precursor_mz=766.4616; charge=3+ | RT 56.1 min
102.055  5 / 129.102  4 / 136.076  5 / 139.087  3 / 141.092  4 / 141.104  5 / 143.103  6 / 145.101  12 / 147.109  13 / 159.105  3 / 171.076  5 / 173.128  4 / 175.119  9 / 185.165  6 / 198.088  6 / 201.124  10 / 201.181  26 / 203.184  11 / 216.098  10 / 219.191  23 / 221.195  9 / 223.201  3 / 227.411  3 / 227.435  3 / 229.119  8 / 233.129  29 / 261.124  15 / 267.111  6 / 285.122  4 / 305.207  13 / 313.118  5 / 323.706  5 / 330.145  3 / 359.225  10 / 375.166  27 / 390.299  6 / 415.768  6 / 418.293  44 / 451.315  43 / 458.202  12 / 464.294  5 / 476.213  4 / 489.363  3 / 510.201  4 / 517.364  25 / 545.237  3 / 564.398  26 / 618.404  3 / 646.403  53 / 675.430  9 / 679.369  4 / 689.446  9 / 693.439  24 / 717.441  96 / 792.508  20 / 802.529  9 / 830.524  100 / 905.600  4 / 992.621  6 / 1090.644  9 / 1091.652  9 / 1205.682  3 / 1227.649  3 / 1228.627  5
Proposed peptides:
#1 [iTRAQ8plex]-LVEALPYNTSLVELK[iTRAQ8plex] [high]
Modifications: an iTRAQ 8-plex tag on the N-terminus and an iTRAQ 8-plex tag on K15 | Chemical formula: C92[13C]14H177N23[15N]2O30 | Monoisotopic mass: 2296.3504 Da | Explained intensity: 72% | Bonds covered: 12 of 14 | Observed mass: 2296.363 Da
Annotated peaks:
* 102.055 = immonium E
* 136.076 = immonium Y
* 173.128 = internal SL-28
* 198.088 = internal NT-18
* 201.124 = internal SL
* 216.098 = internal NT
* 229.119 = internal VE
* 233.129 = internal PY-28
* 261.124 = internal PY
* 375.166 = internal PYN
* 390.299 = a1
* 418.293 = b1
* 451.315 = y1
* 476.213 = internal PYNT
* 489.363 = a2
* 517.364 = b2
* 564.398 = y2
* 618.404 = a3
* 646.403 = b3
* 675.430 = y3-18
* 689.446 = a4
* 693.439 = y3
* 717.441 = b4
* 792.508 = y4
* 802.529 = a5
* 830.524 = b5
* 905.600 = y5
* 992.621 = y6
* 1090.644 = b7
* 1091.652 = b7+i

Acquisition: Taxon: Capra hircus. The protease used was trypsin. Measurements were performed with Q Exactive HF as the instrument.